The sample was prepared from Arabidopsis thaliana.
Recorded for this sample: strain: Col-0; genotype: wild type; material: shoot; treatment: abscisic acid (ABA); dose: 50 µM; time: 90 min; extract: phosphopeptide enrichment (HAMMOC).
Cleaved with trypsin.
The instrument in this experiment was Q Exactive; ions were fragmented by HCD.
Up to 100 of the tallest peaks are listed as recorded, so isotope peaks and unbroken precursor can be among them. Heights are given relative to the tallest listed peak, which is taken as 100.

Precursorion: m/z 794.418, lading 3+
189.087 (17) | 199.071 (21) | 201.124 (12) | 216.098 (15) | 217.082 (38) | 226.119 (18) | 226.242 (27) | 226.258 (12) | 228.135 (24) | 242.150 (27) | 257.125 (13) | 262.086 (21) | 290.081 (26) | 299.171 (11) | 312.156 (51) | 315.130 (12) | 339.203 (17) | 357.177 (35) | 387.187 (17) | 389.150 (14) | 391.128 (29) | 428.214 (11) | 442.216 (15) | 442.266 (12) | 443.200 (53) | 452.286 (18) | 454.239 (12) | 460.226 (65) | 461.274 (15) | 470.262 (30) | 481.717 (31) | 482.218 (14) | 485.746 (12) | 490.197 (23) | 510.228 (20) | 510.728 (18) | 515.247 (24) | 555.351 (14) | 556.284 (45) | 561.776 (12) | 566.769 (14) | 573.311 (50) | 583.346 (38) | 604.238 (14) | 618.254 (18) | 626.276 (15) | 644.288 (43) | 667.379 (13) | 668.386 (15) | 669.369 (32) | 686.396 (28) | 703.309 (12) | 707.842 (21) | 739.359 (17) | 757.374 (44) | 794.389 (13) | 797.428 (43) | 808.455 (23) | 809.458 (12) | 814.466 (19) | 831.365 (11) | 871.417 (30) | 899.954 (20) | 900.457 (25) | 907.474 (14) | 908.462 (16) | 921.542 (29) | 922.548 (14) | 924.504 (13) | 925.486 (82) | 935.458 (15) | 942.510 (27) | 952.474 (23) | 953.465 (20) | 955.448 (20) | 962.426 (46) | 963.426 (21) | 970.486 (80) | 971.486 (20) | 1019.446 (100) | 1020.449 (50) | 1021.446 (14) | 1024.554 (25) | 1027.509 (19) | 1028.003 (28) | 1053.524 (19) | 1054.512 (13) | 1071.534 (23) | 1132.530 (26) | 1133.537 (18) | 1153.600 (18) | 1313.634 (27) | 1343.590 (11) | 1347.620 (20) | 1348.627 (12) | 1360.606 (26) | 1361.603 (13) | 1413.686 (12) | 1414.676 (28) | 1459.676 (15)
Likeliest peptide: LQDILPQIISQLGPDNM[Oxidation]DNLK (0.99)
Mods: oxidation on M17
Formula: C103H173N27O35S
Calculated monoisotopic mass: 2380.2308 Da
Intensity explained: 29%
Precursor neutral mass: 2380.232 Da
Order not fixed by the main ion series: L1-Q2, P6-Q7, S10-Q11, P14-K21
Matched peaks:
- y9, 1019.446
- y9 13C, 1020.449
- y8, 962.426
- b5, 583.346
- b3, 357.177
- y8++, 481.717
- b4, 470.262
- b8, 921.542
- b2, 242.150
- y10, 1132.530
- y16++ 13C, 900.457
- b7, 808.455
- y8 13C, 963.426
- y16++, 899.954
- y9++, 510.228
- y12, 1347.620
- y9-CH4SO, 955.448
- y9++ 13C, 510.728
- y10 13C, 1133.537
- y8++ 13C, 482.218
- a5, 555.351
- b8 13C, 922.548
- y10++, 566.769
- y9 13C2, 1021.446
- b7 13C, 809.458
- y12 13C, 1348.627
- a4, 442.266